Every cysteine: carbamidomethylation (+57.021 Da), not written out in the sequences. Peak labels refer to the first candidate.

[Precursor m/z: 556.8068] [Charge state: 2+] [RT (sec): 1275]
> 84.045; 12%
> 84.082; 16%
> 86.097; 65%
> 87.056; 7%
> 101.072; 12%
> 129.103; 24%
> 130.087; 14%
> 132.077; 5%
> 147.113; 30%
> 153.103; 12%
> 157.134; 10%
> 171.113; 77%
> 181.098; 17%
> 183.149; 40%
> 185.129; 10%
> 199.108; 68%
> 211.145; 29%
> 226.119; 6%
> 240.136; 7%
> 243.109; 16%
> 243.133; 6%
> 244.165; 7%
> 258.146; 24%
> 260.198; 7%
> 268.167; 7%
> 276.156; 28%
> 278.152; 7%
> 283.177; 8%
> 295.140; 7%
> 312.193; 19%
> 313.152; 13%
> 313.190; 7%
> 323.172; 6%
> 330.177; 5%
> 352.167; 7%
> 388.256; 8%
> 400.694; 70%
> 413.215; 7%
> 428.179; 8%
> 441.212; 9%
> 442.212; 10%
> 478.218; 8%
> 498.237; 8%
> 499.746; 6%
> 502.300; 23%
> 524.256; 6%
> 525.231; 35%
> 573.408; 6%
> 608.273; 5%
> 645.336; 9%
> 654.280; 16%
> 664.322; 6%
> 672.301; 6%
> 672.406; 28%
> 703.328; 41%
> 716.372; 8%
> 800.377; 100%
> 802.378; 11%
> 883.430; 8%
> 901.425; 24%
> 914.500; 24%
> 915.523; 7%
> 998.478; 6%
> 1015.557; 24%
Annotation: 171.113 a2; 199.108 b2; 86.097 immonium L/I; 147.113 y1; 672.406 y6; 1015.557 y9; 914.500 y8; 129.103 y1-H2O; 502.300 y4; 181.098 b2-H2O; 84.082 immonium K-NH3; 130.087 y1-NH3; 313.152 b3; 84.045 immonium Q-NH3; 101.072 immonium Q; 441.212 b4; 498.237 b5; 388.256 y3; 413.215 a4; 260.198 y2; 295.140 b3-H2O; 87.056 immonium N
ID: PTNQGINQLK (prob. 99%)
Formula: C47H81N15O16
Precursor error: +0.4 ppm
Share of listed intensity explained: 43%
Cleavages seen: 9 of 9
Protein: Ribosomal protein L15 (FUG_LOCUS258068, A0A4E9DX15)
Protein's organism: Gibberella zeae
Precursor neutral mass: 1111.599 Da
Stretches of unproven order: none

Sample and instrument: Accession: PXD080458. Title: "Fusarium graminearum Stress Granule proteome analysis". Sample source (organism): Fusarium graminearum. Experimental condition: extract: stress granule-enriched fraction. Cleaved with trypsin. Instrument of acquisition: Q Exactive.